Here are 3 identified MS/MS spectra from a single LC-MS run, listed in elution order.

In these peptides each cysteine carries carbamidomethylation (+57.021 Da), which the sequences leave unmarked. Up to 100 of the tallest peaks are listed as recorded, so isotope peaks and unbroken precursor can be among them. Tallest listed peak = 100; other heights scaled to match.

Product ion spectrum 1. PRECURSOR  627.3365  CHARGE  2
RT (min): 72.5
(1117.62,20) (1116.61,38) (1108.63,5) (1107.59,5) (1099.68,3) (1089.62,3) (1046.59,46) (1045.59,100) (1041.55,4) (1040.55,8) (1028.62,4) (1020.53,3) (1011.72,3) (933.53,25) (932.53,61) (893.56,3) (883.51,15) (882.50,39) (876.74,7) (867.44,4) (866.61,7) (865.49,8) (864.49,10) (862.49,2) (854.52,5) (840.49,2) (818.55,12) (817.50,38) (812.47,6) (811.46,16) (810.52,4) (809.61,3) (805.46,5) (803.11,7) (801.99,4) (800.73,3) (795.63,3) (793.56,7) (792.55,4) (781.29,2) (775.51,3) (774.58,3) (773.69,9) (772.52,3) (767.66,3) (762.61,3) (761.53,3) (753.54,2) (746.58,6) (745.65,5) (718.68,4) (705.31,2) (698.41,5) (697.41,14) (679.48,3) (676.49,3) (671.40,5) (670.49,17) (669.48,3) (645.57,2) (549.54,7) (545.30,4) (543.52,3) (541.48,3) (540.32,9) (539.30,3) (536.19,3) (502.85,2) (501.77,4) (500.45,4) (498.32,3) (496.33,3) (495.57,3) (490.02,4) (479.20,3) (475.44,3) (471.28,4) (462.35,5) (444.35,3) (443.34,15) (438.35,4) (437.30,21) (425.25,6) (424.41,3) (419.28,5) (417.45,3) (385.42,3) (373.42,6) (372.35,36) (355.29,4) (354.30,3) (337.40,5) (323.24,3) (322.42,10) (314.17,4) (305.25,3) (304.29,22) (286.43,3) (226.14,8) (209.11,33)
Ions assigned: y3 (372.35), y4 (443.34), y6 (670.49), y7 (817.50), y8 (932.53), y9 (1045.59), y10 (1116.61), b2 (209.11), b3 (322.42), b4 (437.30), b6 (697.41), b7 (811.46), b8 (882.50), b10 (1107.59), y3-H2O (354.30), y3-NH3 (355.29), y4-H2O (425.25), y5-NH3 (540.32), y9-NH3 (1028.62), b3-H2O (304.29), b4-H2O (419.28), b6-H2O (679.48), b8-H2O (864.49), b10-H2O (1089.62), y3 13C (373.42), b4 13C (438.35), y4 13C (444.35), y5-NH3 13C (541.48), y6 13C (671.40), b6 13C (698.41), b7 13C (812.47), y7 13C (818.55), b8 13C (883.51), y8 13C (933.53), y9 13C (1046.59), y10 13C (1117.62)
Possible peptides:
1. HAIDFLNAPQK 99%
Error: +1.6 ppm; Cleavages seen: 9 of 10; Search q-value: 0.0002

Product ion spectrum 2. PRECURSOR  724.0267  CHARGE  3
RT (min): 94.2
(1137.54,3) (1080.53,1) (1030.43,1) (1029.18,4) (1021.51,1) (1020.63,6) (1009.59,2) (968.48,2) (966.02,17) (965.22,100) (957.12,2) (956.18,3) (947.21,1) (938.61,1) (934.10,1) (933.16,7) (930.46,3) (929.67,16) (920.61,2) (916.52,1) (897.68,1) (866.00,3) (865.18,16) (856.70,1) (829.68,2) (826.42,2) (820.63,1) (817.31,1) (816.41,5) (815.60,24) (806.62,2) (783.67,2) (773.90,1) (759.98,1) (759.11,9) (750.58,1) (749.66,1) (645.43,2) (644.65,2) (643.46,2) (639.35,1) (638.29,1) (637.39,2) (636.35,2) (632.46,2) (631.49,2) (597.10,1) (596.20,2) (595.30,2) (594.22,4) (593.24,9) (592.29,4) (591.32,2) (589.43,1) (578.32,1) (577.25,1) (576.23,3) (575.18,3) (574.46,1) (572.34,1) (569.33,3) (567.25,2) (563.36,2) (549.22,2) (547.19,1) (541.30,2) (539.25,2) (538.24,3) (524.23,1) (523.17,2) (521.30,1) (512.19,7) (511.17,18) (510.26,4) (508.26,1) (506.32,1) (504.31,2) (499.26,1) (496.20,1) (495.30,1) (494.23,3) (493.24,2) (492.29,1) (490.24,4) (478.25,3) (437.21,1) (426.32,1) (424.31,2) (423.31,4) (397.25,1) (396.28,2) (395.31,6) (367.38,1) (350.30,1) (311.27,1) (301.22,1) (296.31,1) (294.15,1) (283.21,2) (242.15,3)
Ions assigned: y4 (490.24), y13 2+ (759.11), y15 2+ (865.18), y16 2+ (929.67), y17 2+ (965.22), y18 2+ (1029.18), b2 (242.15), y14 2+ or y7 (815.60)
Possible peptides:
1. LQAEVLEEDLNTTSHPVM[Oxidation]K 99%
Error: -1.9 ppm; Cleavages seen: 6 of 18; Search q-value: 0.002

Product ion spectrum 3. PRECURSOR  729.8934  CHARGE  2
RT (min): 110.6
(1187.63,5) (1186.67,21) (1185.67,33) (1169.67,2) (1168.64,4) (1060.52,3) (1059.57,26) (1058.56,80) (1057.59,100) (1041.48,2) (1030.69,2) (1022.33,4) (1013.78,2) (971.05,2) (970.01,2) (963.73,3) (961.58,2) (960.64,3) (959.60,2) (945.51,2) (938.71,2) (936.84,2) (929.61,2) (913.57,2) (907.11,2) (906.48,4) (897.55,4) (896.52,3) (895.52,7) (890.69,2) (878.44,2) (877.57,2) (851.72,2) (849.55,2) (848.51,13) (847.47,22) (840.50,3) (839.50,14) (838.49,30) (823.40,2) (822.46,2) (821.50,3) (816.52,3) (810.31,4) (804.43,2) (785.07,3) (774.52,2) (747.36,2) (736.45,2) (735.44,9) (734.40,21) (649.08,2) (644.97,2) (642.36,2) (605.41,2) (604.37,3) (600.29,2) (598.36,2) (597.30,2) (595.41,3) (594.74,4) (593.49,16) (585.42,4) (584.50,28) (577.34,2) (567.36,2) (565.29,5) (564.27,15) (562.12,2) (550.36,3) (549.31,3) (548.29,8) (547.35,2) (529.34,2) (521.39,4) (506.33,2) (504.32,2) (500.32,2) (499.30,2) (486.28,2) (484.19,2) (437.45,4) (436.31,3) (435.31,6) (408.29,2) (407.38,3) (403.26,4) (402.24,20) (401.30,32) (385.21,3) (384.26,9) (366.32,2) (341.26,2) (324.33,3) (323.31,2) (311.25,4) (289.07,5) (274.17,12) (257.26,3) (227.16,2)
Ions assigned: y3 (401.30), y4 (564.27), y6 (734.40), y7 (847.47), y8 (960.64), y9 (1057.59), y9 2+ (529.34), y10 (1185.67), y10 2+ (593.49), b2 (274.17), b3 (402.24), b7 (838.49), b8 (895.52), y4-NH3 (547.35), y5-NH3 (604.37), y10-NH3 (1168.64), b5-NH3 (595.41), b7-NH3 (821.50), b8-NH3 (878.44), b3-H2O or y3-NH3 (384.26), b3 13C (403.26), y4 13C (565.29), y6 13C (735.44), b7-NH3 13C (822.46), b7 13C (839.50), y7 13C (848.51), b8 13C (896.52), y8 13C (961.58), y10-NH3 13C (1169.67), y10 13C (1186.67)
Possible peptides:
1. ICQPILLGYPER 99%
Error: +1.5 ppm; Cleavages seen: 8 of 11; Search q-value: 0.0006

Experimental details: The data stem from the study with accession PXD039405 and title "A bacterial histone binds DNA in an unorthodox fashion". The sample: organism: Bdellovibrio bacteriovorus; material: cells; extract: sucrose gradient top fraction (soluble cytosolic proteins); method: LTQ Orbitrap Velos, CID, 120 min stepped gradient. Enzyme used for proteolysis: trypsin. For these spectra the fragmentation method was CID. MS2 resolution: low (0.5 m/z tolerance).